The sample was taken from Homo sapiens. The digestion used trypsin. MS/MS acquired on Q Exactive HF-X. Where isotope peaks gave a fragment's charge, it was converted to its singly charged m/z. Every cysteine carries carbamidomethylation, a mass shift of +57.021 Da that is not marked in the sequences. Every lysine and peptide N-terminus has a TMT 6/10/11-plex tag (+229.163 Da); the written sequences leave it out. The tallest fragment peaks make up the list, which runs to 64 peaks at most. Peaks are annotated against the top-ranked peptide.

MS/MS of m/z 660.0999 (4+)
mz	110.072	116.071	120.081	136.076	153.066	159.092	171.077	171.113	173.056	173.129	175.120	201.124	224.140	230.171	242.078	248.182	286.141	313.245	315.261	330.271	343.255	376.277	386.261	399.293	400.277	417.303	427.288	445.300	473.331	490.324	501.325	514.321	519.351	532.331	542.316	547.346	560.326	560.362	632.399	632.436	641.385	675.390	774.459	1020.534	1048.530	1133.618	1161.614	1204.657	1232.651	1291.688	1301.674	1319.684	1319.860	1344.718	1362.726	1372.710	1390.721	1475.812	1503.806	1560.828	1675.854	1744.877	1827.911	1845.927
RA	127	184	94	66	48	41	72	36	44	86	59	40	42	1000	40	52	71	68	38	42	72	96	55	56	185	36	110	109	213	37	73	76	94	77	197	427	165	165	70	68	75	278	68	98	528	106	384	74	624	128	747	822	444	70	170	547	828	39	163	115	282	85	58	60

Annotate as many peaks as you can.
| m/z | ion |
|---|---|
| 116.071 | y1 |
| 473.331 | y2 |
| 560.362 | y3 |
| 675.390 | y4 |
| 774.459 | y5 |
| 1048.530 | b7 |
| 1161.614 | b8 |
| 1232.651 | b9 |
| 1319.684 | b10 |
| 1390.721 | b11 |
| 1503.806 | b12 |
| 1560.828 | b13 |
| 1675.854 | b14 |
| 1301.674 | b10-H2O |
| 1372.710 | b11-H2O |
| 1744.877 | b15-H2O |
| 1845.927 | b16-H2O |
| 1020.534 | a7 |
| 1133.618 | a8 |
| 1204.657 | a9 |
| 1291.688 | a10 |
| 1362.726 | a11 |
| 1475.812 | a12 |
| 171.113 | internal LG |
| 173.056 | internal GD |
| 173.129 | internal TV-CO |
| 201.124 | internal TV |
| 286.141 | internal LGD |
| 417.303 | internal SK-CO |
| 427.288 | internal SK-H2O |
| 445.300 | internal SK |
| 542.316 | internal DSK-H2O |
| 560.326 | internal DSK |
| 120.081 | immonium F |
| 230.171 | intact tag |

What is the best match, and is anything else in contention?
DRPSFSEIASALGDSTVDSKP
Match probability: 99%
Could also be: -

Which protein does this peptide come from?
Inactive tyrosine-protein kinase 7 (PTK7, Q13308), residues 1050 to 1070.

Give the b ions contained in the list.
b7, b8, b9, b10, b11, b12, b13 and b14.

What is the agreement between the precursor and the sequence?
The theoretical m/z is 660.0998, which gives an error of +0.2 ppm.